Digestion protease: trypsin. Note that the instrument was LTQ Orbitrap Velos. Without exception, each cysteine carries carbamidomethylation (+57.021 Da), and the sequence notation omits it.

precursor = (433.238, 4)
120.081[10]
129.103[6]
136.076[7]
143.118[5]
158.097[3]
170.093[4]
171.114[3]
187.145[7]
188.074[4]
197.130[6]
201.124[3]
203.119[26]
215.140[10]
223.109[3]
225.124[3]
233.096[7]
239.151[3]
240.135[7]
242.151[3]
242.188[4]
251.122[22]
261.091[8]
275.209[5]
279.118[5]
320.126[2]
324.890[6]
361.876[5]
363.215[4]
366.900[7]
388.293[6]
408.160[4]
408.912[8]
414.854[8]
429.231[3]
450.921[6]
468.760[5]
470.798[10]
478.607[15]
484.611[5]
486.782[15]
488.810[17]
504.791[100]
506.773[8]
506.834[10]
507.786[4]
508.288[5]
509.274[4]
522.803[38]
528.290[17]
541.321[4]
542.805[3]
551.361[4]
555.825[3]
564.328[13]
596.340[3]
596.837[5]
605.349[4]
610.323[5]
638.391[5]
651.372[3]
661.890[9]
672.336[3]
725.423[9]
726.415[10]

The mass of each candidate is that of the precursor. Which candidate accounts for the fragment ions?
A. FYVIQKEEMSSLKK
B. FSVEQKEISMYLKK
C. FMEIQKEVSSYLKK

Answer: C
Matches (b and y ions) = 3 for A, 4 for B and 14 for C.

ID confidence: 0.99
Interpreted peaks: immonium F = 120.081, y1-H2O = 129.103, immonium Y = 136.076, a2 = 251.122, y2 = 275.209, b2 = 279.118, y6²⁺ = 363.215, y3 = 388.293, b3 = 408.160, y8-NH3²⁺ = 468.760, y12³⁺ = 484.611, y13³⁺ = 528.290, y9²⁺ = 541.321, y4 = 551.361, y10-H2O²⁺ = 596.340, y10-NH3²⁺ = 596.837, y10²⁺ = 605.349, y5 = 638.391, y11²⁺ = 661.890, y6 = 725.423, y12²⁺ = 726.415